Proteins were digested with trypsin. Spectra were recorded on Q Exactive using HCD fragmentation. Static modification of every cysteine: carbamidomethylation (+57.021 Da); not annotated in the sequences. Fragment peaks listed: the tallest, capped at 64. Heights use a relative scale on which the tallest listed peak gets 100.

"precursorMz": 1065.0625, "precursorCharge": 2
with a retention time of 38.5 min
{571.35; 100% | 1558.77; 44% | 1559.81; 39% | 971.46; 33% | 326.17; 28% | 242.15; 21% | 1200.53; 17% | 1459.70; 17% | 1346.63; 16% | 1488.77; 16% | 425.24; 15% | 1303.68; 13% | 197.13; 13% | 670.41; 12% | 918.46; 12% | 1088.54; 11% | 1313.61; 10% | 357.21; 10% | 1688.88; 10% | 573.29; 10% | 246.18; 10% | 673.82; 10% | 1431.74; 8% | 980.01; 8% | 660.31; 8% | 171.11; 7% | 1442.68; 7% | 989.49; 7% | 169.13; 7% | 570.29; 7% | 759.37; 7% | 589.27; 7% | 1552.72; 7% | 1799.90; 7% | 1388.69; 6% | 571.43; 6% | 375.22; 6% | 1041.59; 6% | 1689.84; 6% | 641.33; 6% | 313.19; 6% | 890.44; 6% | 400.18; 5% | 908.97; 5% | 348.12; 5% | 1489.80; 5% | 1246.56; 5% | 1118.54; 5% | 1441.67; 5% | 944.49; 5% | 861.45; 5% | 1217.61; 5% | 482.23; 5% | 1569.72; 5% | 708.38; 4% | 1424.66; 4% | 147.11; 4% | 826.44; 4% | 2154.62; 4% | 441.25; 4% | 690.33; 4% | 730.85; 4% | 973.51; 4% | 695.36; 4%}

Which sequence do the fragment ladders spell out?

The neutral mass calculated from the precursor m/z 1065.0625 and charge 2+ is 2128.110 Da.

y ladder from the C-terminus, baseline water + proton = 19.018:
y1 147.11: +128.09 = K
y2 246.18: +99.07 = V
y3 375.22: +129.04 = E
y5 571.35: +196.13 = maybe P + V; order not shown
y6 670.41: +99.06 = V
y? 1041.59: +371.18 = an unread stretch
y? 1303.68: +262.09 = maybe D + F, or M + M; order not shown
y? 1688.88: +385.20 = an unread stretch
Gap from the last y ion to MH+: 440.24 = an unread stretch

Reading from the N-terminal end, the b series starts at a proton (1.007):
b2 171.11: +170.10 = maybe A + V, or G + L/I; order not shown
b3 242.15: +71.04 = A
b4 313.19: +71.04 = A
b5 441.25: +128.06 = Q
b6 570.29: +129.04 = E
b7 641.33: +71.04 = A
b9 826.44: +185.11 = maybe G + K; order not shown
b10 973.51: +147.07 = F
b11 1088.54: +115.03 = D
b13 1346.63: +258.09 = maybe E + E
b14 1459.70: +113.07 = L/I
b15 1558.77: +99.07 = V

Sequence with mass gaps: {170.10}AAQEA{185.11}FD{258.09}LV{196.13}EVK. L = Leu or Ile.

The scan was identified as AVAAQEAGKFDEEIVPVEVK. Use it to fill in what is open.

Gap 170.10 -> AV (170.106)
Gap 185.11 -> GK (185.116)
Gap 258.09 -> EE (258.085)
Gap 196.13 -> PV (196.121)
Its calculated mass is 2128.105 Da, and the precursor gives 2128.110.

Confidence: 99%
Matched peaks:
571.35: y5
1558.77: b15
326.17: int. PVE
242.15: b3
1459.70: b14
1346.63: b13
425.24: int. VPVE
1303.68: y11
197.13: int. VP
670.41: y6
1088.54: b11
357.21: y3-H2O
1688.88: y15
246.18: y2
673.82: b13++
980.01: y18++
171.11: b2
1442.68: b14-NH3
169.13: int. VP-CO
570.29: b6
1799.90: y16-NH3
375.22: y3
1041.59: y9
641.33: b7
313.19: b4
400.18: int. AAQE
908.97: y16++
944.49: y17++
147.11: y1
826.44: b9
441.25: b5
973.51: b10